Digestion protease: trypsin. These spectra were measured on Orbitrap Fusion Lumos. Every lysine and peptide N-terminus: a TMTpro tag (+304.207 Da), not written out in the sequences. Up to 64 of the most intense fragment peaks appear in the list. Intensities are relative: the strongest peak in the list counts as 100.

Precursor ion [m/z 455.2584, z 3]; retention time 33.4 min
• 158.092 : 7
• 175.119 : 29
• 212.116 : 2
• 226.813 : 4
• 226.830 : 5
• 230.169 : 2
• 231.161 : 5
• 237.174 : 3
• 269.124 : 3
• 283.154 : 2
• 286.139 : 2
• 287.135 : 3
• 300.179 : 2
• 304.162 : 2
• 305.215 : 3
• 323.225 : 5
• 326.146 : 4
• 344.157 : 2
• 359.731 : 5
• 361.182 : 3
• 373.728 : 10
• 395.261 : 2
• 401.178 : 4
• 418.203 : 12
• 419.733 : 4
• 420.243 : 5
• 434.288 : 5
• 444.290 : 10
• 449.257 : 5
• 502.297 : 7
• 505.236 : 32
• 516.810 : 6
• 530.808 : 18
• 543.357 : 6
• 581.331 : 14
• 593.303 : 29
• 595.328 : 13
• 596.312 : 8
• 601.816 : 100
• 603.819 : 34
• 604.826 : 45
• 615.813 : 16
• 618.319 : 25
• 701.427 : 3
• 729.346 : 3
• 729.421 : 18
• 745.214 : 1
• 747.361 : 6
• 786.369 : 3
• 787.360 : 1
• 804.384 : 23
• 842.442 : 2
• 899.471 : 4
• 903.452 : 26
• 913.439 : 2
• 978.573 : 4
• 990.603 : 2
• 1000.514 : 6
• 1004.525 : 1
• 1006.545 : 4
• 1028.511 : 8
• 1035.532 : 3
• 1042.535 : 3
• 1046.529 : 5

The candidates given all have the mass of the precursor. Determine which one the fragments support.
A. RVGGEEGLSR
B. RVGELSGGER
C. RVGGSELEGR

Candidate B. Match counts for b and y ions: 6 for A, 14 for B and 8 for C.

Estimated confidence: 0.99
Explained peaks:
- y1, 175.119
- y2, 304.162
- y3, 361.182
- y4, 418.203
- y5, 505.236
- y6, 618.319
- y7, 747.361
- y8, 804.384
- y9, 903.452
- b1 2+, 231.161
- b4 2+, 373.728
- b7 2+, 502.297
- b8 2+, 530.808
- b9 2+, 595.328
- y1-NH3, 158.092
- y2-NH3, 287.135
- y3-NH3, 344.157
- y4-NH3, 401.178
- y7-H2O, 729.346
- y8-H2O, 786.369
- y8-NH3, 787.360
- b2-NH3, 543.357
- b4-NH3, 729.421
- precursor-H2O 3+, 449.257
- internal VGE, 286.139
- whole tag, 305.215